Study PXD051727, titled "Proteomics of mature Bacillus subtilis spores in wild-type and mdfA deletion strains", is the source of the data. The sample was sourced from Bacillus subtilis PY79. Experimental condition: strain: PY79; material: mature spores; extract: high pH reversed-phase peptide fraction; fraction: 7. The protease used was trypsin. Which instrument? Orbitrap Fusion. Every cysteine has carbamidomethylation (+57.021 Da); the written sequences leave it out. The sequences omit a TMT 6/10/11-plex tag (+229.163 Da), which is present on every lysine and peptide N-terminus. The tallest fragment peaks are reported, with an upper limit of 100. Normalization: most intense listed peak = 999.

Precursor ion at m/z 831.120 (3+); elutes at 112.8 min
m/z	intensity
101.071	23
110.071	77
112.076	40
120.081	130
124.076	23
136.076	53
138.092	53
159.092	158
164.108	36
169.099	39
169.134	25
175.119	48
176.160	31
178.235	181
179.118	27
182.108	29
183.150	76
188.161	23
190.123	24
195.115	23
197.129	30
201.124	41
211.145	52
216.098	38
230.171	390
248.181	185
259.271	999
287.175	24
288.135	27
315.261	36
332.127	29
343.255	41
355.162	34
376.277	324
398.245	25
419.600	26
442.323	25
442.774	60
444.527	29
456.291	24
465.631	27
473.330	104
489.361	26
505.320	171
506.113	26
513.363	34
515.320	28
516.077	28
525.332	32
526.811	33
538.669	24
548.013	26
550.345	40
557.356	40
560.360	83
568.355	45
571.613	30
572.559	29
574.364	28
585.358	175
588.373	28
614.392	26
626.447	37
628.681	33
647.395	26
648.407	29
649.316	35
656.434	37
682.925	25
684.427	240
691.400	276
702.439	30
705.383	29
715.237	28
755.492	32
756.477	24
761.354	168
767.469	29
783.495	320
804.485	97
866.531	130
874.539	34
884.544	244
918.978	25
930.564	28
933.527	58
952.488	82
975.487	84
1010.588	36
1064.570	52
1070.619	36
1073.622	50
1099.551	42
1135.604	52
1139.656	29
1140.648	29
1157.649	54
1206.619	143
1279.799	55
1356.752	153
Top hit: INQVVTWSQAAMEIWEK (firm, 99%)
Modified residues: only the fixed ones
Formula: C108[13C]8H181N25[15N]2O31S
Calculated monoisotopic mass: 2490.3347 Da
Cleavages seen: 14 of 16
Measured neutral mass: 2490.338 Da
Residues the ladder does not order: N2-Q3, Q9-A10
Explained peaks: 101.071 is immonium Q, 159.092 is immonium W, 230.171 is whole tag, 315.261 is a1, 332.127 is internal AME, 343.255 is b1, 376.277 is y1, 505.320 is y2, 585.358 is b3, 656.434 is a4, 684.427 is b4, 691.400 is y3, 783.495 is b5, 804.485 is y4, 866.531 is b6-H2O, 884.544 is b6, 933.527 is y5, 1064.570 is y6, 1070.619 is b7, 1135.604 is y7, 1157.649 is b8, 1356.752 is b10